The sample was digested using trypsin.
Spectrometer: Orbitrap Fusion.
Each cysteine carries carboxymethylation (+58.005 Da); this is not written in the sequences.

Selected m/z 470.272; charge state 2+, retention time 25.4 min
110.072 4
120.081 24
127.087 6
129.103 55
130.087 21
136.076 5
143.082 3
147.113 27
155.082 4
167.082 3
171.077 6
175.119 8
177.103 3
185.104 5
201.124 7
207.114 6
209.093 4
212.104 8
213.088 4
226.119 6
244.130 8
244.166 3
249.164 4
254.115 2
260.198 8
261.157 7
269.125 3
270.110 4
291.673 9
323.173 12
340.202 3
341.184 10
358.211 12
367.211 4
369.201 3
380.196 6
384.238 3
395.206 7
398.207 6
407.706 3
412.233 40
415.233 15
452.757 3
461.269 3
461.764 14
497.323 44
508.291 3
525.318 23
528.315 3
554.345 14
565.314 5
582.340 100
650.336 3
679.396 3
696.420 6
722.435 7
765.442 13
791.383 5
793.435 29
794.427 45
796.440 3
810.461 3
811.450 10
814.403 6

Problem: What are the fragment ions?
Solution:
| m/z | ion |
|---|---|
| 147.113 | y1 |
| 261.157 | y2 |
| 358.211 | y3 |
| 415.233 | y4 |
| 528.315 | y5 |
| 185.104 | b1 |
| 412.233 | b3 |
| 525.318 | b4 |
| 582.340 | b5 |
| 291.673 | b5^2 |
| 679.396 | b6 |
| 340.202 | b6^2 |
| 793.435 | b7 |
| 129.103 | y1-H2O |
| 130.087 | y1-NH3 |
| 244.130 | y2-NH3 |
| 341.184 | y3-NH3 |
| 398.207 | y4-NH3 |
| 395.206 | b3-NH3 |
| 508.291 | b4-NH3 |
| 565.314 | b5-NH3 |
| 384.238 | a3 |
| 497.323 | a4 |
| 554.345 | a5 |
| 765.442 | a7 |
| 461.269 | parent-H2O^2 |
| 461.764 | parent-NH3^2 |
| 127.087 | GP-CO internal |
| 155.082 | GP internal |
| 212.104 | PN internal |
| 269.125 | GPN internal |

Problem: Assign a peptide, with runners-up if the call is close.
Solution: (+27.99)-RLNIGPNK
Assignment confidence: good, 90%
Alternative assignments: -

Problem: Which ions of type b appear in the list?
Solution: b1, b3, b4, b5, b6 and b7.

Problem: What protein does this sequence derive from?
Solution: Collagen alpha-3(VI) chain (COL6A3, A0A8D0XST9), residues 1464 to 1471; the same sequence is also encoded elsewhere (other genes: 96).

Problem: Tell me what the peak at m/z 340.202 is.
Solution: m/z 340.202 represents b6^2, namely the first 6 residues (RLNIGP), charge 2+.